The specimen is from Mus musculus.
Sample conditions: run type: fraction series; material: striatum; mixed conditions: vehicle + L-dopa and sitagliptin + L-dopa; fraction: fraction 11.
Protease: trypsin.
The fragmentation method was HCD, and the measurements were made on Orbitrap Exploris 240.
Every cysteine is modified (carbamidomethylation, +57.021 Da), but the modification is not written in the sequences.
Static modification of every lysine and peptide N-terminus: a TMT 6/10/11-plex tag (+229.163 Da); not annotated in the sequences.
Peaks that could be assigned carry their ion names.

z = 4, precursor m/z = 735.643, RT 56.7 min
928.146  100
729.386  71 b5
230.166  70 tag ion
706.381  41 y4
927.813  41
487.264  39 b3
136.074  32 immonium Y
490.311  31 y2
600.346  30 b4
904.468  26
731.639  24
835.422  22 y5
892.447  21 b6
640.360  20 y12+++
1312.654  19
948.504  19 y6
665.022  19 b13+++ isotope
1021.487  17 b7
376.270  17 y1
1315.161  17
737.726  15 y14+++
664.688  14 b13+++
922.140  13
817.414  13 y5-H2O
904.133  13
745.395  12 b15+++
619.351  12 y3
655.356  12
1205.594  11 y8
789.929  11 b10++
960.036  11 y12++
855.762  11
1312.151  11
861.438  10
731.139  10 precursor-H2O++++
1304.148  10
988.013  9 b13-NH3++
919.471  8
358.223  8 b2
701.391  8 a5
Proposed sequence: GAELEYESLKRQELESENK [secure, 99%]
Mods: only the fixed ones | Calculated monoisotopic mass: 2938.5856 Da | Share of listed intensity explained: 65% | Cleavages seen: 14 of 18 | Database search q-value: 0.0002 | Protein: Unconventional myosin-Va (Myo5a, Q99104) | Protein positions: 1198-1216 | Protein's organism: Mus musculus